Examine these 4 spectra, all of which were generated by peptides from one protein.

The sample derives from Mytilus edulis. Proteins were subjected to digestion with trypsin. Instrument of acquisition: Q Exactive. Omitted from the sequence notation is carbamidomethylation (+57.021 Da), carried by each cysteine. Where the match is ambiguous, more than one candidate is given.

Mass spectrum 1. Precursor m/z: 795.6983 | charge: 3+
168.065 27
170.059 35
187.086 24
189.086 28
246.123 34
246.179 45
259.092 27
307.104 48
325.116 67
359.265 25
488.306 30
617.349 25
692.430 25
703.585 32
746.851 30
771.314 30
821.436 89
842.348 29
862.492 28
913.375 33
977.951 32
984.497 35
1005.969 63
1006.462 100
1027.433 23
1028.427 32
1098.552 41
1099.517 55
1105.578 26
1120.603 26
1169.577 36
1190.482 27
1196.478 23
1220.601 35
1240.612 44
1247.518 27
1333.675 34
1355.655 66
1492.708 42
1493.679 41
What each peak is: 246.179 = y2 +VK, 359.265 = y3 +I, 488.306 = y4 +E, 617.349 = y5 +E, 821.436 = y7 +GF, 984.497 = y8 +Y, 1098.552 = y9 +N, 1169.577 = y10 +A, 1240.612 = y11 +A, 1355.655 = y12 +D, 1492.708 = y13 +H, 746.851 = y13^2+, 1005.969 = y18^2+, 189.086 = b2 +TS, 1006.462 = y18^2+ iso1
Best hit: TSWGSTCLHDAANYGFEEIVK [confident, 99%]

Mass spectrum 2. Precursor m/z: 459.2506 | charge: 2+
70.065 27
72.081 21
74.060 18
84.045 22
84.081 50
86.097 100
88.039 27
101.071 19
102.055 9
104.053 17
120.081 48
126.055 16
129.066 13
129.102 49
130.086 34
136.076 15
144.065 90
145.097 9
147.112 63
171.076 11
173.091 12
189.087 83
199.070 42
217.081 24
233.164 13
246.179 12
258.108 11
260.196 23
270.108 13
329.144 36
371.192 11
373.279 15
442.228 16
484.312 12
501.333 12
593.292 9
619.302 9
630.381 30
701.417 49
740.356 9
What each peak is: 147.112 = y1 +K, 260.196 = y2 +L, 373.279 = y3 +L, 501.333 = y4 +Q, 630.381 = y5 +E, 701.417 = y6 +A, 217.081 = b2 +DT, 129.102 = y1-H2O, 130.086 = y1-NH3, 484.312 = y4-NH3, 199.070 = b2-H2O, 270.108 = b3-H2O, 88.039 = a1, 189.087 = a2, 145.097 = internal TA-CO, 173.091 = internal TA, 258.108 = internal EQ, 329.144 = internal AEQ, 371.192 = internal EQL, 442.228 = internal AEQL, 74.060 = imm T, 84.045 = imm E-H2O, 84.081 = imm K-NH3, 86.097 = imm L/I, 101.071 = imm Q, 102.055 = imm E
Best hit: DTAEQLLK [confident, 99%]

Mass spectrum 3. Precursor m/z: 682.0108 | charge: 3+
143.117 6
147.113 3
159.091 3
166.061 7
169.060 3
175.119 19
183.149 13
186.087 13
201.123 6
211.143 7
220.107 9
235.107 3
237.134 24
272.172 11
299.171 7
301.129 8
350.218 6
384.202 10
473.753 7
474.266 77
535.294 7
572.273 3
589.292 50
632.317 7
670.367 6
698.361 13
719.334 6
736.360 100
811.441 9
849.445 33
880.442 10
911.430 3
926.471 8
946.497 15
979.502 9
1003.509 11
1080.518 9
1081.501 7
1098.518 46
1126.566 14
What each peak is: 175.119 = y1 +R, 474.266 = y4 +GLE, 589.292 = y5 +D, 736.360 = y6 +F, 849.445 = y7 +L, 946.497 = y8 +P, 473.753 = y8^2+, 1003.509 = y9 +G, 186.087 = b2 +GQ, 299.171 = b3 +L, 535.294 = b5 +VH, 698.361 = b6 +Y, 811.441 = b7 +I, 926.471 = b8 +D, 1098.518 = b10 +DG, 719.334 = y6-NH3, 169.060 = b2-NH3, 1080.518 = b10-H2O, 1081.501 = b10-NH3, 670.367 = a6, 183.149 = internal PL-CO, 211.143 = internal PL, 237.134 = internal VH, 301.129 = internal HY, 350.218 = internal LVH
Best hit: GQLVHYIDDGPLFDGLER [confident, 99%]

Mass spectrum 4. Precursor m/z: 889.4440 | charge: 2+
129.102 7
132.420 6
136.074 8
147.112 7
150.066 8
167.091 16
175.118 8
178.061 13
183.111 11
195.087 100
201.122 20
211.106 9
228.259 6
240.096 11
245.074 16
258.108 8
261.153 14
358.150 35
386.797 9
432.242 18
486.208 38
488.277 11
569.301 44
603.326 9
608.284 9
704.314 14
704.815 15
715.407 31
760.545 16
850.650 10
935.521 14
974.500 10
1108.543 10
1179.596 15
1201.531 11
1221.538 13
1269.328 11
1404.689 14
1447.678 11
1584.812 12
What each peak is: 147.112 = y1 +K, 432.242 = y4 +GLD, 569.301 = y5 +H, 935.521 = y9, 1179.596 = y11 +DE, 195.087 = b2 +GH, 358.150 = b3 +Y, 486.208 = b4 +Q, 129.102 = y1-H2O, 167.091 = a2, 245.074 = internal DE, 136.074 = imm Y
Best hit: GHYQIDEGPIVHGLDK [confident, 99%]

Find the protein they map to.
Tyrosine-protein kinase (MEDL_33997, A0A8S3SQZ9).

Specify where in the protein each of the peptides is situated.
DTAEQLLK (59-66), GHYQIDEGPIVHGLDK (111-126), TSWGSTCLHDAANYGFEEIVK (192-212), GQLVHYIDDGPLFDGLER (388-405).

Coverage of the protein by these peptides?
Together they cover 63 out of 809 residues (8%).